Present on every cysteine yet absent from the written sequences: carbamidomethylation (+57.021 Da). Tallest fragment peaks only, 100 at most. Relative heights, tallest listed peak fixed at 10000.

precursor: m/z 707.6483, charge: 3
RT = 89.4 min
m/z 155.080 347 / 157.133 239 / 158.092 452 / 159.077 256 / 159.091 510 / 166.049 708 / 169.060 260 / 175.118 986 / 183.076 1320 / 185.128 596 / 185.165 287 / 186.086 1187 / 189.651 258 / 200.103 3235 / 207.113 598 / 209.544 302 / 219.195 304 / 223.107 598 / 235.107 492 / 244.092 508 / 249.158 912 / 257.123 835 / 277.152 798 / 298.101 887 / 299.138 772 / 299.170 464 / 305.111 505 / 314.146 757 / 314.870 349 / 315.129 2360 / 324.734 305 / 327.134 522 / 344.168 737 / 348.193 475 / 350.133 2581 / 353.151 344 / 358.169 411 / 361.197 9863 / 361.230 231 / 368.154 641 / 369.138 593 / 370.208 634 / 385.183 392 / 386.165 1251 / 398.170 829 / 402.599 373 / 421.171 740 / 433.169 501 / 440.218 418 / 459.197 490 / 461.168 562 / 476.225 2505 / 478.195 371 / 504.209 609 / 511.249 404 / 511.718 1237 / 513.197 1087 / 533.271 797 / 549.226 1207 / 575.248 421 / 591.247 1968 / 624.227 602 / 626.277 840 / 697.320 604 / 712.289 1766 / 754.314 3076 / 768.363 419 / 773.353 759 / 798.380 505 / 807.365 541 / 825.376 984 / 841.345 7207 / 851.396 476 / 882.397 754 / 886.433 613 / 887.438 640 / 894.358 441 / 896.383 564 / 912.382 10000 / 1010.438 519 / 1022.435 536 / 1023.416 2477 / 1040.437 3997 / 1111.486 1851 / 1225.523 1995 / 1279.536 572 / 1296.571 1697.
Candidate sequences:
- AQDAYYLANAQASYDDWR (99%)
Mods: none | Share of listed intensity explained: 84% | Bond coverage: 16 of 17 | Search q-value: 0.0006
Matched peaks: 912.382 (y7) | 361.197 (y2) | 841.345 (y6) | 1040.437 (y8) | 200.103 (b2) | 754.314 (y5) | 350.133 (internal DAY) | 476.225 (y3) | 1023.416 (y8-17) | 315.129 (b3) | 1225.523 (y10) | 591.247 (y4) | 1111.486 (y9) | 712.289 (b6) | 1296.571 (y11) | 183.076 (b2-17) | 386.165 (b4) | 511.718 (y8-18^2+) | 549.226 (b5) | 186.086 (internal AN) | 513.197 (internal DAYY) | 175.118 (y1) | 825.376 (b7) | 249.158 (internal YL-28) | 298.101 (b3-17) | 257.123 (internal ANA) | 398.170 (internal AYY) | 277.152 (internal YL) | 299.138 (internal YY-28) | 314.146 (internal NAQ) | 421.171 (y6^2+) | 344.168 (y2-17) | 368.154 (b4-18) | 370.208 (internal LANA) | 207.113 (internal AY-28) | 185.128 (internal LA) | 369.138 (b4-17) | 1279.536 (y11-17) | 807.365 (b7-18) | 1022.435 (y8-18) | 327.134 (internal YY) | 159.091 (immonium W) | 244.092 (internal QD) | 235.107 (internal AY) | 459.197 (y3-17) | 348.193 (internal YLA) | 299.170 (internal LAN) | 158.092 (y1-17) | 894.358 (y7-18) | 440.218 (internal YYL) | 358.169 (a4) | 385.183 (internal ANAQ) | 478.195 (internal QDAY) | 159.077 (internal AS) | 157.133 (internal LA-28)

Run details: Sample details: organism: bacterioplankton community (unclassified bacteria); material: seawater, 0.2-3 µm filter fraction (free-living bacteria); setting: coastal North Sea, 1 m depth, spring phytoplankton bloom; time: sampling day 7; time of day: 9 pm (late); fraction: gel slice 20. The digest was prepared with trypsin. Tandem mass spectra were obtained on Q Exactive by means of HCD fragmentation.